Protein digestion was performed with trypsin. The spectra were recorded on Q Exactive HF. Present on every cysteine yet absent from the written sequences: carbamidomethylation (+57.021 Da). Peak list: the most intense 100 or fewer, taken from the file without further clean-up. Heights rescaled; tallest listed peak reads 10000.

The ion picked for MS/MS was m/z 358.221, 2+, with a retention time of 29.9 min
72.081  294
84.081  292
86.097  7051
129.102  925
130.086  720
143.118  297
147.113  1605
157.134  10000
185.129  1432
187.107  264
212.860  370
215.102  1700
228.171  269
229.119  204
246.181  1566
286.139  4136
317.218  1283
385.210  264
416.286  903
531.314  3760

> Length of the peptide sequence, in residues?
The peptide is 7 residues long.

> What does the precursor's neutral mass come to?
714.427 Da. Working: subtract the proton mass 1.00728 from the m/z, then multiply by 2.

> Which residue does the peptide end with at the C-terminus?
K, that is, lysine.

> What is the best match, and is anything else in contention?
1. AIDVAVK	0.99

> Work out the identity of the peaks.
mz,ion
72.08,immonium V
84.08,immonium K-17
86.10,immonium L/I
129.10,y1-18
130.09,y1-17
147.11,y1
157.13,a2
185.13,b2
187.11,int. DV-28
215.10,int. DV
228.17,y2-18
229.12,int. ID
246.18,y2
286.14,int. DVA
317.22,y3
385.21,int. DVAV
416.29,y4
531.31,y5